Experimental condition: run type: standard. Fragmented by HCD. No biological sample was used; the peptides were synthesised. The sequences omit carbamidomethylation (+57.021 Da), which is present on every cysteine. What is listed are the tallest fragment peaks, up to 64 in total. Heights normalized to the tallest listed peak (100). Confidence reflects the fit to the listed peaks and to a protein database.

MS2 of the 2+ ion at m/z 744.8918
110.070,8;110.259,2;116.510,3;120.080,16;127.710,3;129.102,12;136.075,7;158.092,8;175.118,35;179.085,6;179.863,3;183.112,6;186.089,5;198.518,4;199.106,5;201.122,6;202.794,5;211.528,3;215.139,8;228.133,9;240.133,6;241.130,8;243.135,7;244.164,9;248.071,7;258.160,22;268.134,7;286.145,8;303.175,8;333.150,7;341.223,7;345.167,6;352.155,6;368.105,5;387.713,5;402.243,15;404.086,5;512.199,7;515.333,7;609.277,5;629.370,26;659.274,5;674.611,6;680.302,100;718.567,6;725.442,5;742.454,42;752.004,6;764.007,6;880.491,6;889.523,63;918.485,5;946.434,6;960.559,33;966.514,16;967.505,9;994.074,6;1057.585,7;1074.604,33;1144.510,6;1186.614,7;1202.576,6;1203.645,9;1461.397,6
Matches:
  GDLENAFLNLVQR, probability 0.99
Share of listed intensity explained: 47%; Residues the ladder does not order: G1-L3
Interpreted peaks:
y1 +R 175.118
y2 +Q 303.175
y3 +V 402.243
y4 +L 515.333
y5 +N 629.370
y6 +L 742.454
y7 +F 889.523
y8 +A 960.559
y9 +N 1074.604
y10 +E 1203.645
b11 1186.614
y1-NH3 158.092
y9-NH3 1057.585
b5-NH3 512.199
LE-CO internal 215.139
LN internal 228.133
LE internal 243.135
immonium F 120.080